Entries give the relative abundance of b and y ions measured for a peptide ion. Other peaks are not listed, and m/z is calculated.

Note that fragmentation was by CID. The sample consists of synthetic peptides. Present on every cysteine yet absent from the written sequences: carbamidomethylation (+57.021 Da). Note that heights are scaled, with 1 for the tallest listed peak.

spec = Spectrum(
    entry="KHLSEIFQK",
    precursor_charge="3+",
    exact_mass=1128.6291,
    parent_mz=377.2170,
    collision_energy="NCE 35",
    peaks={
    133.584: (0.001, "b2++"),
    138.089: (0.003, "y2++"),
    147.113: (0.056, "y1"),
    190.126: (0.007, "b3++"),
    211.624: (0.101, "y3++"),
    233.642: (0.071, "b4++"),
    266.161: (0.092, "b2"),
    268.166: (0.162, "y4++"),
    275.171: (0.104, "y2"),
    298.164: (0.142, "b5++"),
    332.687: (0.144, "y5++"),
    354.706: (0.288, "b6++"),
    379.245: (0.015, "b3"),
    422.240: (1.000, "y3"),
    428.240: (0.078, "b7++"),
    432.745: (0.042, "y7++"),
    466.277: (0.041, "b4"),
    492.269: (0.049, "b8++"),
    501.274: (0.056, "y8++"),
    535.324: (0.359, "y4"),
    595.320: (0.140, "b5"),
    664.366: (0.092, "y5"),
    708.404: (0.031, "b6"),
    751.398: (0.017, "y6"),
    855.472: (0.013, "b7"),
    864.483: (0.001, "y7")
}
)

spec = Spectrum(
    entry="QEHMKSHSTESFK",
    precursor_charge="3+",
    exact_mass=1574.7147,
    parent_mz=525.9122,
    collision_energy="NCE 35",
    peaks={
    191.110: (0.008, "y3++"),
    198.087: (0.016, "b3++"),
    258.108: (0.074, "b2"),
    294.181: (0.029, "y2"),
    306.155: (0.004, "y5++"),
    327.655: (0.044, "b5++"),
    371.171: (0.008, "b6++"),
    381.213: (0.246, "y3"),
    395.167: (0.041, "b3"),
    418.201: (0.166, "y7++"),
    461.717: (0.267, "y8++"),
    483.217: (0.190, "b8++"),
    510.256: (0.330, "y4"),
    525.764: (0.024, "y9++"),
    526.208: (0.031, "b4"),
    591.285: (0.262, "y10++"),
    598.262: (0.092, "b10++"),
    611.304: (0.138, "y5"),
    641.778: (0.053, "b11++"),
    654.303: (0.031, "b5"),
    659.814: (1.000, "y11++"),
    698.336: (0.501, "y6"),
    715.312: (0.160, "b12++"),
    724.335: (0.161, "y12++"),
    835.394: (0.034, "y7"),
    878.394: (0.013, "b7"),
    922.427: (0.091, "y8"),
    965.426: (0.004, "b8")
}
)

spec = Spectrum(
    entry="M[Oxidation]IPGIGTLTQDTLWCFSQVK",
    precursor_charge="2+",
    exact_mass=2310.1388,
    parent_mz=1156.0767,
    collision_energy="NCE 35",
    peaks={
    358.180: (0.013, "b3"),
    374.240: (0.130, "y3"),
    461.272: (0.208, "y4"),
    528.285: (0.557, "b5"),
    585.307: (0.192, "b6"),
    608.340: (0.266, "y5"),
    642.308: (0.028, "y10++"),
    686.354: (0.241, "b7"),
    768.371: (0.944, "y6"),
    799.438: (0.595, "b8"),
    900.486: (0.375, "b9"),
    954.450: (1.000, "y7"),
    977.491: (0.077, "y17++"),
    1028.544: (0.759, "b10"),
    1067.534: (0.187, "y8"),
    1143.571: (0.221, "b11"),
    1168.582: (0.311, "y9"),
    1244.619: (0.126, "b12"),
    1283.609: (0.565, "y10"),
    1357.703: (0.665, "b13"),
    1411.667: (0.290, "y11"),
    1512.715: (0.600, "y12"),
    1543.782: (0.617, "b14"),
    1625.799: (0.100, "y13"),
    1703.813: (0.297, "b15"),
    1726.847: (0.079, "y14"),
    1783.868: (0.509, "y15"),
    1850.882: (0.214, "b16"),
    1953.974: (0.070, "y17")
}
)

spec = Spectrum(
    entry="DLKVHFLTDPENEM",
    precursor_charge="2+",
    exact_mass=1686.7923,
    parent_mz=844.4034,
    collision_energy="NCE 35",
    peaks={
    279.101: (0.004, "y2"),
    357.213: (0.013, "b3"),
    393.144: (0.035, "y3"),
    427.250: (0.001, "b7++"),
    456.282: (0.043, "b4"),
    522.186: (0.007, "y4"),
    535.287: (0.003, "b9++"),
    593.341: (0.096, "b5"),
    616.766: (0.002, "y10++"),
    619.239: (0.808, "y5"),
    648.335: (0.020, "b11++"),
    666.300: (0.002, "y11++"),
    705.357: (0.057, "b12++"),
    730.348: (0.074, "y12++"),
    734.266: (0.132, "y6"),
    740.409: (0.147, "b6"),
    769.878: (0.440, "b13++"),
    786.890: (0.212, "y13++"),
    835.314: (0.078, "y7"),
    853.493: (0.105, "b7"),
    948.398: (0.091, "y8"),
    954.541: (0.221, "b8"),
    1069.568: (1.000, "b9"),
    1095.466: (0.105, "y9"),
    1166.620: (0.013, "b10"),
    1232.525: (0.080, "y10"),
    1295.663: (0.076, "b11"),
    1331.594: (0.060, "y11"),
    1409.706: (0.025, "b12"),
    1459.689: (0.004, "y12"),
    1538.749: (0.001, "b13")
}
)

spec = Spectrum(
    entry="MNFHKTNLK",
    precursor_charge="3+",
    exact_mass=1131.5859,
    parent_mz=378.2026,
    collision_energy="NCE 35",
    peaks={
    147.113: (0.012, "y1"),
    238.147: (0.001, "y4++"),
    246.091: (0.043, "b2"),
    260.197: (0.003, "y2"),
    265.613: (0.005, "b4++"),
    302.195: (0.038, "y5++"),
    329.660: (0.056, "b5++"),
    370.724: (0.062, "y6++"),
    374.240: (0.001, "y3"),
    393.159: (0.006, "b3"),
    437.205: (0.012, "b7++"),
    444.259: (0.257, "y7++"),
    475.287: (0.052, "y4"),
    493.747: (0.110, "b8++"),
    501.280: (1.000, "y8++"),
    530.218: (0.013, "b4"),
    603.382: (0.020, "y5"),
    658.313: (0.004, "b5"),
    740.441: (0.008, "y6"),
    759.361: (0.002, "b6"),
    887.510: (0.001, "y7")
}
)

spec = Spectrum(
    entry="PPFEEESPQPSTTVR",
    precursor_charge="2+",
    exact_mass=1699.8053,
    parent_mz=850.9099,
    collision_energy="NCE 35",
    peaks={
    274.187: (0.034, "y2"),
    342.181: (0.081, "b3"),
    375.235: (0.038, "y3"),
    394.717: (0.016, "y7++"),
    443.243: (0.076, "y8++"),
    471.224: (0.174, "b4"),
    476.283: (0.060, "y4"),
    551.280: (0.009, "y10++"),
    563.315: (0.058, "y5"),
    600.266: (0.238, "b5"),
    660.367: (0.633, "y6"),
    680.323: (0.015, "y12++"),
    729.309: (0.304, "b6"),
    753.857: (0.028, "y13++"),
    788.426: (0.115, "y7"),
    802.384: (0.254, "y14++"),
    816.341: (0.492, "b7"),
    885.479: (1.000, "y8"),
    913.394: (0.016, "b8"),
    972.511: (0.699, "y9"),
    1041.452: (0.245, "b9"),
    1101.553: (0.356, "y10"),
    1138.505: (0.013, "b10"),
    1225.537: (0.038, "b11"),
    1230.596: (0.268, "y11"),
    1326.585: (0.024, "b12"),
    1359.639: (0.134, "y12"),
    1427.633: (0.018, "b13"),
    1506.707: (0.085, "y13"),
    1526.701: (0.045, "b14"),
    1603.760: (0.047, "y14")
}
)

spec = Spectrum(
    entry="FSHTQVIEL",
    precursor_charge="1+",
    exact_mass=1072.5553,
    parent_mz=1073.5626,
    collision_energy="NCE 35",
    peaks={
    372.167: (0.016, "b3"),
    473.214: (0.044, "b4"),
    473.297: (0.044, "y4"),
    601.273: (0.235, "b5"),
    601.356: (0.235, "y5"),
    700.341: (0.698, "b6"),
    702.403: (0.022, "y6"),
    813.425: (0.874, "b7"),
    839.462: (0.220, "y7"),
    926.494: (0.013, "y8"),
    942.468: (1.000, "b8")
}
)

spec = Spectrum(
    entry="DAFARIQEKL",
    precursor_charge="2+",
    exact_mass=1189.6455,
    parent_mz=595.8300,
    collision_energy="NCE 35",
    peaks={
    187.071: (0.029, "b2"),
    260.197: (0.121, "y2"),
    281.143: (0.001, "b5++"),
    334.140: (0.078, "b3"),
    337.685: (0.004, "b6++"),
    389.239: (0.068, "y3"),
    401.714: (0.007, "b7++"),
    405.177: (0.029, "b4"),
    429.264: (0.042, "y7++"),
    466.235: (0.029, "b8++"),
    502.798: (0.266, "y8++"),
    517.298: (0.044, "y4"),
    530.283: (0.154, "b9++"),
    538.317: (1.000, "y9++"),
    561.278: (0.168, "b5"),
    630.382: (0.049, "y5"),
    674.362: (0.209, "b6"),
    786.483: (0.088, "y6"),
    802.421: (0.658, "b7"),
    857.520: (0.146, "y7"),
    931.463: (0.932, "b8"),
    1004.589: (0.051, "y8"),
    1059.558: (0.074, "b9")
}
)

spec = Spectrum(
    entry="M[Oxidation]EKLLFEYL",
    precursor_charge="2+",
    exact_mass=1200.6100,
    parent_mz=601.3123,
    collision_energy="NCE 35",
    peaks={
    277.085: (0.035, "b2"),
    295.165: (0.256, "y2"),
    316.178: (0.001, "b5++"),
    389.712: (0.013, "b6++"),
    405.180: (0.021, "b3"),
    424.208: (0.048, "y3"),
    454.233: (0.096, "b7++"),
    463.273: (0.001, "y7++"),
    518.264: (0.049, "b4"),
    535.765: (1.000, "b8++"),
    571.276: (0.097, "y4"),
    631.348: (0.174, "b5"),
    684.360: (0.022, "y5"),
    778.417: (0.177, "b6"),
    797.444: (0.016, "y6"),
    907.459: (0.544, "b7"),
    925.539: (0.024, "y7"),
    1054.582: (0.003, "y8"),
    1070.523: (0.087, "b8")
}
)